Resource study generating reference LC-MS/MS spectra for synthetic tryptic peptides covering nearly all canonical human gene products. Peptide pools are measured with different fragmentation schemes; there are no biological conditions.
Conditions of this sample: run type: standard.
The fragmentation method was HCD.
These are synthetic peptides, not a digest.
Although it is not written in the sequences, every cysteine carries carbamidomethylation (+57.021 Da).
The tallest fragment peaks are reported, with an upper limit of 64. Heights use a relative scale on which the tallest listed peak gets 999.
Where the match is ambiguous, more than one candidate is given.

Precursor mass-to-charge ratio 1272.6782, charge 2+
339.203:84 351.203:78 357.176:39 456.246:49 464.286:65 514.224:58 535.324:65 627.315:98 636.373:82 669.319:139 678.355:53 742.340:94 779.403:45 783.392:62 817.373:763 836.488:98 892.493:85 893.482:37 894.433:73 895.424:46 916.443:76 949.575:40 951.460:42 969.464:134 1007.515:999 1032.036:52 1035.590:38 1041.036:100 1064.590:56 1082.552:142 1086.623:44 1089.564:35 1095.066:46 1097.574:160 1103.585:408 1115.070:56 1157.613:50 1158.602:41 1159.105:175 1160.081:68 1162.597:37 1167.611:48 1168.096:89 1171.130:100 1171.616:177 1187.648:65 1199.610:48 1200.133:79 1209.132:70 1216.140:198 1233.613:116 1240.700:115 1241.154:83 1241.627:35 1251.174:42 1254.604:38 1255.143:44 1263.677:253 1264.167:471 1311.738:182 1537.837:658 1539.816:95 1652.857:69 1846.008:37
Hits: {"IPQPNQTLDPEPQHLSLTALFGK": "99%"}
Mods: none | Calculated monoisotopic mass: 2543.3384 Da | Explained intensity: 63% | Bonds covered: 17 of 22 | Residues the ladder does not order: P4-Q6, P10-E11, P12-Q13, S16-L17
Annotated peaks: 351.203: y3, 464.286: y4, 535.324: y5, 636.373: y6, 836.488: y8, 949.575: y9, 1086.623: y10, 1311.738: y12, 1537.837: y14, 1652.857: y15, 1103.585: y20++, 1167.611: y21++, 1216.140: y22++, 339.203: b3, 678.355: b6, 779.403: b7, 892.493: b8, 1007.515: b9, 1233.613: b11, 1041.036: b19++, 1097.574: b20++, 1171.130: b21++, 1199.610: b22++, 1095.066: y20-NH3++, 1158.602: y21-H2O++, 1159.105: y21-NH3++, 1032.036: b19-H2O++, 1162.597: b21-NH3++, 1263.677: precursor-H2O++, 1264.167: precursor-NH3++, 669.319: internal PNQTLD